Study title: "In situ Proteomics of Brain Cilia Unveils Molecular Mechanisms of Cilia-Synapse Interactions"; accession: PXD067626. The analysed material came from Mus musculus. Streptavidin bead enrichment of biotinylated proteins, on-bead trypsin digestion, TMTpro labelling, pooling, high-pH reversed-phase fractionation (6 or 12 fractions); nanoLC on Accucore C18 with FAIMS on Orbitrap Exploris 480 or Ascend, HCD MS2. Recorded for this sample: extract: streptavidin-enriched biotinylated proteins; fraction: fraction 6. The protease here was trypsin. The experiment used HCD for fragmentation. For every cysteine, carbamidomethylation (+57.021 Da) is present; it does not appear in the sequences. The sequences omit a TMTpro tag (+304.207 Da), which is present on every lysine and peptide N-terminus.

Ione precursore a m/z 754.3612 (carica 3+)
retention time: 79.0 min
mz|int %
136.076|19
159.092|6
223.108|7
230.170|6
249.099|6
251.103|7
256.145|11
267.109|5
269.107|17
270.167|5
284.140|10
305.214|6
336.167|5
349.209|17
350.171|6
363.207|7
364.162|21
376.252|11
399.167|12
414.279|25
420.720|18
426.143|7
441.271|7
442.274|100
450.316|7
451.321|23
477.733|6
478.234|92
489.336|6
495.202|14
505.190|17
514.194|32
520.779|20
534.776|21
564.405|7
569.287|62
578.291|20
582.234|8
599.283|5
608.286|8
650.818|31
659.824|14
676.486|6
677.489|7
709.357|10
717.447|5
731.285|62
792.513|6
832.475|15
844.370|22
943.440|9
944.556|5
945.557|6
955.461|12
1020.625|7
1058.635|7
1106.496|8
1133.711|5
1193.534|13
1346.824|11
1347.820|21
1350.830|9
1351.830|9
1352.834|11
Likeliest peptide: HPWDDISYVLPEHMSM (near certain)
Mods: only the fixed ones; Share of listed intensity explained: 73%; Cleavages seen: 11 of 15; Order not fixed by the main ion series: P11-E12, H13-M16
What each peak is: 505.19 = y4, 731.29 = y6, 844.37 = y7, 943.44 = y8, 1106.50 = y9, 1193.53 = y10, 442.27 = b1, 270.17 = b2++, 363.21 = b3++, 420.72 = b4++, 955.46 = b5, 478.23 = b5++, 534.78 = b6++, 578.29 = b7++, 659.82 = b8++, 709.36 = b9++, 569.29 = b7-H2O++, 650.82 = b8-H2O++, 414.28 = a1, 223.11 = int(SY-CO), 249.10 = int(EH-H2O), 251.10 = int(SY), 256.15 = int(PW-CO), 267.11 = int(EH), 269.11 = int(HM), 284.14 = int(PW), 350.17 = int(SYV), 364.16 = int(PEH), 399.17 = int(PWD), 495.20 = int(PEHM), 514.19 = int(PWDD), 582.23 = int(PEHMS), 136.08 = imm Y, 159.09 = imm W, 305.21 = whole tag